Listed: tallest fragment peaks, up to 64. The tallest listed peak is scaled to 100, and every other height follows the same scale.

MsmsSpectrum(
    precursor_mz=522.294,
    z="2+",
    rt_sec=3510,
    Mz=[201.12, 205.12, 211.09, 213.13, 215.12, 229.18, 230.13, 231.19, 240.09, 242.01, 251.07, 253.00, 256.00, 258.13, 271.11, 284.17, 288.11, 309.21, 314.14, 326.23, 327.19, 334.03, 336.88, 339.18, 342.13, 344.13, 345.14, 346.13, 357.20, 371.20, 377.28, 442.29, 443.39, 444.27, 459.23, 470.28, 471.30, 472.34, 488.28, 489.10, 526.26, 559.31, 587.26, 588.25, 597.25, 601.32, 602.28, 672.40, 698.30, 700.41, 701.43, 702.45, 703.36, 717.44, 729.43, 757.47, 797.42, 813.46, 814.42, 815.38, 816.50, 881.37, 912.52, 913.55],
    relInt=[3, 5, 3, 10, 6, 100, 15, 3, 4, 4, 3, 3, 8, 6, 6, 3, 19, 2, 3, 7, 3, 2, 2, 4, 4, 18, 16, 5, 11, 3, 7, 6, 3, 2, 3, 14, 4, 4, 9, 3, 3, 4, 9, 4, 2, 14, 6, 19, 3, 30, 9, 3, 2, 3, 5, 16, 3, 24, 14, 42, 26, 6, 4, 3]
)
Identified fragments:
229.18  y2
344.13  y3
258.13  b2
357.20  b3
470.28  b4
601.32  b5
700.41  b6
815.38  b7
912.52  b8
211.09  y2-H2O
326.23  y3-H2O
240.09  b2-H2O
339.18  b3-H2O
797.42  b7-H2O
442.29  a4
672.40  a6
471.30  b4 M+1
602.28  b5 M+1
701.43  b6 M+1
816.50  b7 M+1
913.55  b8 M+1
Candidate sequences:
  KEVIMVDPL	99%
Modified residues: none | Elemental formula: C47H82N10O14S | Monoisotopic mass: 1042.5733 Da | Explained intensity: 57% | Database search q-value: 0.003 | Cleavage: one end was not made by the enzyme | Order not shown by the fragments: K1-E2

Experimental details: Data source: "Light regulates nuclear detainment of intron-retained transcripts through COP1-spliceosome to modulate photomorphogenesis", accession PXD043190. The sample was obtained from Arabidopsis thaliana. Sample details: genotype: DCS5 overexpression (YFP tag); treatment: immunoprecipitation bait DCS5 (YFP tag). Proteins were proteolysed with trypsin. MS2 spectra: HCD, acquired on Orbitrap Fusion. MS2 resolution: low (0.5 m/z tolerance).